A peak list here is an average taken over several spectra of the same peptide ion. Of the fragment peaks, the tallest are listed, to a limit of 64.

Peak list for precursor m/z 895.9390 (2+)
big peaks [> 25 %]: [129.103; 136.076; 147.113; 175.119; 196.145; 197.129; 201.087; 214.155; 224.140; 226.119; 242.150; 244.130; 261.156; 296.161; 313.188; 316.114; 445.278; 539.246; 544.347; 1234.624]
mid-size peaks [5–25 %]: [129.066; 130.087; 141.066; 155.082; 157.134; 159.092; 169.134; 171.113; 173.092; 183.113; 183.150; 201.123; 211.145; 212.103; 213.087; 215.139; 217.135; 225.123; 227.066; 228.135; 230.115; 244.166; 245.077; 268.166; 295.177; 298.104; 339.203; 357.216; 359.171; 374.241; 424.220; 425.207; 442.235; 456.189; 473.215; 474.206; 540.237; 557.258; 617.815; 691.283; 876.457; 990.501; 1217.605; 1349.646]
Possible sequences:
- QLAEDPFNNW[+31.9898]VALNK 0.99
Mods: dioxidation on W10 | Theoretical neutral mass: 1789.8635 Da | Intensity explained: 72% | Order not fixed by the main ion series: Q1-L2, P6-F7, N9-W10
Labelled peaks: y1-18 (129.103) | y1-17 (130.087) | y1 (147.113) | Imm-W (159.092) | VA internal (171.113) | AE-28 internal (173.092) | AE internal (201.087) | DP internal (213.087) | a2 (214.155) | b2-18 (224.140) | b2-17 (225.123) | ED-18 internal (227.066) | LN internal (228.135) | b2 (242.150) | y2-17 (244.130) | ED internal (245.077) | y2 (261.156) | b3-18 (295.177) | b3-17 (296.161) | AED-18 internal (298.104) | b3 (313.188) | AED internal (316.114) | y3-17 (357.216) | PFN internal (359.171) | y3 (374.241) | b4-18 (424.220) | b4-17 (425.207) | b4 (442.235) | y4 (445.278) | PFNN internal (473.215) | DPFN internal (474.206) | b5-18 (539.246) | b5-17 (540.237) | y5 (544.347) | b5 (557.258) | y10^2 (617.815) | PFNNW[+31.9898] internal (691.283) | y7 (876.457) | y8 (990.501) | y10-17 (1217.605) | y10 (1234.624) | y11 (1349.646)

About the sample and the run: The sample under study is from Escherichia coli. Fragmentation: HCD.